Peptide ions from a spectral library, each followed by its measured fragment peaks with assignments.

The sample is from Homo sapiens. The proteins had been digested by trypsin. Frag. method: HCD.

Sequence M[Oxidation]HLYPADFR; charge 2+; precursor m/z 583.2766
```text
[110.072,3] immonium H
[166.061,2]
[175.119,6] y1
[176.081,1]
[193.109,6]
[204.077,8]
[221.103,37] b2-CH4SO
[251.150,3] int(HL)
[257.107,4] a2
[261.134,3]
[267.090,4] b2-H2O
[268.075,1]
[279.146,2]
[284.123,4] int(PAD)
[285.102,42] b2
[305.161,4] y2-NH3
[306.157,4]
[316.176,4]
[322.187,100] y2
[334.187,20] b3-CH4SO
[380.174,2] b3-H2O
[398.185,36] b3
[442.208,6]
[497.252,3] b4-CH4SO
[508.252,2] y4
[509.758,6] y8(2+)
[514.753,2]
[533.252,3] a4
[534.263,2]
[542.762,5]
[551.278,5] p-CH4SO(2+)
[561.249,11] b4
[588.279,5] y5-NH3
[605.304,50] y5
[763.341,2]
[768.367,52] y6
[780.365,3] b7-CH4SO
[844.361,6] b7
[881.452,47] y7
[1018.508,6] y8
```
ID confidence: secure